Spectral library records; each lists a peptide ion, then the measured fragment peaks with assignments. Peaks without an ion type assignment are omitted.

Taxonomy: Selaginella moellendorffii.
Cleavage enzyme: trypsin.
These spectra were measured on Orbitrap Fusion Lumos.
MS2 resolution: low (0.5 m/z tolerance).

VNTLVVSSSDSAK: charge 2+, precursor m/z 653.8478
420.43	6	y4
428.48	7	b4
509.45	11	b5-H2O
527.45	17	b5
594.42	9	y6
598.49	6	a6
645.15	100	p-H2O²⁺
681.45	27	y7
682.47	6	y7 isotope
780.55	36	y8
781.53	14	y8 isotope
879.60	25	y9
880.72	10	y9 isotope
992.77	9	y10
1093.80	8	y11
Probability: 0.99

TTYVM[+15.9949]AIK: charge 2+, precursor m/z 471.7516
175.14	4	a2
203.18	11	b2
348.19	5	b3-H2O
366.30	2	b3
370.89	9	y6²⁺
421.50	2	y7²⁺
463.04	100	p-H2O²⁺
577.46	15	y5
578.40	5	y5 isotope
740.61	93	y6
741.57	40	y6 isotope
778.57	3	b7-H2O
796.57	7	b7
797.53	3	b7 isotope
841.62	2	y7
Probability: 0.99